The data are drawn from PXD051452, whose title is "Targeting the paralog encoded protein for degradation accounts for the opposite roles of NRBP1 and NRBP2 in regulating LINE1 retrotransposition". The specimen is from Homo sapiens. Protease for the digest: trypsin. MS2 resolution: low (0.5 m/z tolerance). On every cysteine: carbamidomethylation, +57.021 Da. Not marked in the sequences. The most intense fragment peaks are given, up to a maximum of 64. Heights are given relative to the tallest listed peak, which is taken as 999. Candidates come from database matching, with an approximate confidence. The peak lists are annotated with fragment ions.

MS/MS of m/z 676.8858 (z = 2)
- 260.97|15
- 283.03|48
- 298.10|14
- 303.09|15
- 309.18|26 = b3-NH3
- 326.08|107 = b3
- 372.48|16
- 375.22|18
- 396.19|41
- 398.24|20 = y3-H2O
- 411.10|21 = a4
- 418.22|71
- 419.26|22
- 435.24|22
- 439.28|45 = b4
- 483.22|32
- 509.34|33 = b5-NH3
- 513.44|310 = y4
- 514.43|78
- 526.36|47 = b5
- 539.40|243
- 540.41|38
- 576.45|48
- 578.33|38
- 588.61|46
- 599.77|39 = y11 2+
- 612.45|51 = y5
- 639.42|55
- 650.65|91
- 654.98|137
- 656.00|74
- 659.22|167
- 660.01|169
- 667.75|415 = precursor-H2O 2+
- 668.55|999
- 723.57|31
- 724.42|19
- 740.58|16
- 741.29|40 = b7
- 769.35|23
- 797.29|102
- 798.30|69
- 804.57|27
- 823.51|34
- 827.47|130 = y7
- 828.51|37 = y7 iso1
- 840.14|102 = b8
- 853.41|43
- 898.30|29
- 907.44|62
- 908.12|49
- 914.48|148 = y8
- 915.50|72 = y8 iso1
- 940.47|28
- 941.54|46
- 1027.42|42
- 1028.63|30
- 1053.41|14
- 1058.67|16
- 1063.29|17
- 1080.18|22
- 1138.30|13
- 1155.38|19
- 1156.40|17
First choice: (+26)-QGNLSSQVPLKR [85%]
Mods: an acetaldehyde adduct on the N-terminus
Mass error: -0.1 ppm
Intensity explained: 33%
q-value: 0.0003
Taxon: Homo sapiens
Stretches of unproven order: G2-N3, S6-Q7, P9-R12